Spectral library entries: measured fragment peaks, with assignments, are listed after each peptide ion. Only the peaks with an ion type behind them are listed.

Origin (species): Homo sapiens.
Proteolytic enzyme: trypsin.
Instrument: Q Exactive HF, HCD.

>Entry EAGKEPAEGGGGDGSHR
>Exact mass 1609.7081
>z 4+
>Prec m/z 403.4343
       mz Abund (%) assignment
=============================
  102.055        30        a1
  110.072         5 immonium H
  112.088         4 immonium R-17
  115.050        12 internal-GG
  127.050         4 internal-GS-18
  141.103         3 internal-PA-28
  145.062         4 internal-GS
  158.092        13     y1-17
  169.097         3 internal-PA
  172.072         5 internal-GGG
  173.093         9        a2
  175.119       100        y1
  183.077         6     b2-18
  186.124        11 internal-GK
  201.087         6        b2
  228.621         7     y4^2+
  230.078         4 internal-GGD
  230.117         2        a3
  240.100         2     b3-18
  286.134         7     y5^2+
  298.140         4  b6-17^2+
  312.178         8        y2
  314.644        10     y6^2+
  334.148         4  y7-18^2+
  343.154        26     y7^2+
  366.164         3    y12^3+
  368.192         8     b4-18
  371.663        19     y8^2+
  386.204        20        b4
  391.171         4  y9-18^2+
  399.210         7        y3
  400.173        14     y9^2+
  455.689        11 y10-18^2+
  456.236        21        y4
  497.235        32     b5-18
  571.259         7        y5
  594.288         7     b6-18
  628.283         7        y6
  665.324        12     b7-18
  685.303         6        y7
  799.352         6        y9
Probability correct: 99%

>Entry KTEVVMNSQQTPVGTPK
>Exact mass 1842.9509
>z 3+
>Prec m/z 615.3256
       mz Abund (%) assignment
=============================
  101.071        30 immonium Q
  102.056         9 immonium E
  104.053        23 immonium M
  129.103        56     y1-18
  130.087         9     y1-17
  147.113        15        y1
  169.134        11 internal-PV-28
  184.072         5 internal-NS-18
  197.127        12 internal-PV
  198.087         5 internal-SQ-18
  202.083        11 internal-NS
  202.119         4 internal-QT-28
  212.103         6 internal-QT-18
  213.087         5 internal-TE-18
  216.098        15 internal-SQ
  226.155        13     y2-18
  230.113         5 internal-QT
  231.097         7 internal-TE
  244.166        68        y2
  246.091        13 internal-MN
  254.150         6 internal-PVG
  299.681        25     y6^2+
  315.110         5 internal-MNS-18
  330.166        10 internal-TEV
  333.122         5 internal-MNS
  345.162         6 internal-VMN
  345.214         6        y3
  355.198        20 internal-TPVG
  384.224        20     y4-18
  402.234        16        y4
  429.236         7 internal-TEVV
  430.263         5        a4
  436.220         8  b8-18^2+
  440.251         7     b4-18
  445.227        11     b8^2+
  458.261        23        b4
  501.306         8        y5
  529.336        10        a5
  539.319         5     b5-18
  540.311         5     b5-17
  557.330        56        b5
  580.349        16     y6-18
  598.358       100        y6
  623.801         5    b11^2+
  681.392         9     y7-18
  688.370        33        b6
  699.406        47        y7
  785.388         7     b7-17
  802.411        18        b7
  809.452        11     y8-18
  810.439        19     y8-17
  827.462        31        y8
  871.427         9     b8-18
  889.440        16        b8
  938.500         4     y9-17
  955.515         6        y9
  999.481         6     b9-18
 1017.499        13        b9
 1042.546         5       y10
 1145.555         5       b10
Probability correct: 99%

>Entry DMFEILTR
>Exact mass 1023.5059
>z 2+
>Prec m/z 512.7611
       mz Abund (%) assignment
=============================
  102.055         9 immonium E
  104.053        16 immonium M
  112.087         6 immonium R-17
  120.081        94 immonium F
  175.119        32        y1
  215.138         7 internal-LT
  219.080       100        a2
  229.064         7     b2-18
  247.075        46        b2
  249.122        20 internal-FE-28
  259.142         8     y2-17
  276.166        16        y2
  277.118        30 internal-FE
  372.223         5     y3-17
  389.250        42        y3
  502.334        71        y4
  523.185         6        b4
  613.369        10     y5-18
  631.377        76        y5
  778.446        99        y6
Probability correct: 99%

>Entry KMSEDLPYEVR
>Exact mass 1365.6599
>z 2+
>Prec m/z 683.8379
       mz Abund (%) assignment
=============================
  101.108        17        a1
  102.055        23 immonium E
  104.053        13 immonium M
  136.076        39 immonium Y
  158.093        13     y1-17
  175.119        75        y1
  260.144        15        b2
  274.188        32        y2
  663.345        50        y5
  674.824        12 prec-18^2+
  675.316        11 prec-17^2+
  776.422        37        y6
  891.463        14        y7
 1107.530       100        y9
 1238.563        49       y10
Probability correct: 99%